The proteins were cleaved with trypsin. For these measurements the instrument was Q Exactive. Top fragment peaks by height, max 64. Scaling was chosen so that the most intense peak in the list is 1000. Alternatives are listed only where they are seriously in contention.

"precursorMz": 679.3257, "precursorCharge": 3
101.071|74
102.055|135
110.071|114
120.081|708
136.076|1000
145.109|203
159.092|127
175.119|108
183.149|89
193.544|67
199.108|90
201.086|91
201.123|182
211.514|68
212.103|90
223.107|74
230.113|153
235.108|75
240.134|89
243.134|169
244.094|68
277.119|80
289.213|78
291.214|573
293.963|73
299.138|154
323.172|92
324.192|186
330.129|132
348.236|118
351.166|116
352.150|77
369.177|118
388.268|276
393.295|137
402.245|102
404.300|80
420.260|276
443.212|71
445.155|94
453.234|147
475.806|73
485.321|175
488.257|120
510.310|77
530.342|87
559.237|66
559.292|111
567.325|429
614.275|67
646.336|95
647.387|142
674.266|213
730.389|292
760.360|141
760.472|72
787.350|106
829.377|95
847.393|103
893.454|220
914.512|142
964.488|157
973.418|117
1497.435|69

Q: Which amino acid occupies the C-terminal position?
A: Lysine, i.e. K.

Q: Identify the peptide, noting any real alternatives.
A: TQDDVDIADVAYYFEK[+144.1021]
Assignment confidence: almost certain, 99%

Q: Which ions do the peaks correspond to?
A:
* 136.076 = immonium Y
* 120.081 = immonium F
* 291.214 = y1
* 567.325 = y3
* 730.389 = y4
* 420.260 = y2
* 893.454 = y5
* 674.266 = b6
* 145.109 = cleaved tag
* 964.488 = y6
* 230.113 = b2
* 102.055 = immonium E
* 330.129 = int. DDV
* 973.418 = b9
* 787.350 = b7
* 402.245 = y2-18
* 445.155 = int. DDVD
* 212.103 = b2-18
* 277.119 = int. FE
* 235.108 = int. AY
* 101.071 = immonium Q
* 443.212 = int. DVDI
* 244.094 = int. QD
* 559.237 = b5

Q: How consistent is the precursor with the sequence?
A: Calc. m/z 679.3254, error +0.4 ppm.

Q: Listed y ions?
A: y1, y2, y3, y4, y5 and y6.